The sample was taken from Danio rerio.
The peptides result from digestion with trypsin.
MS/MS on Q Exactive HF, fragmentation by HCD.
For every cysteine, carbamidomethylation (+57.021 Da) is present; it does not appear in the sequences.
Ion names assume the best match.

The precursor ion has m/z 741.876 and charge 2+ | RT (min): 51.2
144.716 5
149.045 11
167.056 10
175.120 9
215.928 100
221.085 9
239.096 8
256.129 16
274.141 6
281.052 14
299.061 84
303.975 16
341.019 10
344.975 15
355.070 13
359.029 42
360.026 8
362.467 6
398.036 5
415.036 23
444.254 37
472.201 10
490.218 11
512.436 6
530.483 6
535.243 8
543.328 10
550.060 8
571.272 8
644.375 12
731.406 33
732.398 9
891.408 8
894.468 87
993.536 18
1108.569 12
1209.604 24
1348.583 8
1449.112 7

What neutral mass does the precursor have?
From (m/z − 1.00728) × 2 we get 1481.737 Da.

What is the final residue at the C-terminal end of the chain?
Arginine, R.

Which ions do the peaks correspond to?
175.120: y1; 256.129: b3-H2O; 274.141: b3; 444.254: y4; 472.201: b5-H2O; 490.218: b5; 543.328: y5; 571.272: b6-H2O; 644.375: y6; 731.406: y7; 894.468: y8; 993.536: y9; 1108.569: y10; 1209.604: y11

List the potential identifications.
SSVTDVYSTVPTAR
Posterior probability: 99%

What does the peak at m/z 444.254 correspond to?
The peak at m/z 444.254 is assigned to y4, which represents the last 4 residues (PTAR), charge 1+.

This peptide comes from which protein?
Thymopoietin b (tmpob, Q503J3), residues 279 to 292.

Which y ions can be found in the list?
y1, y4, y5, y6, y7, y8, y9, y10 and y11.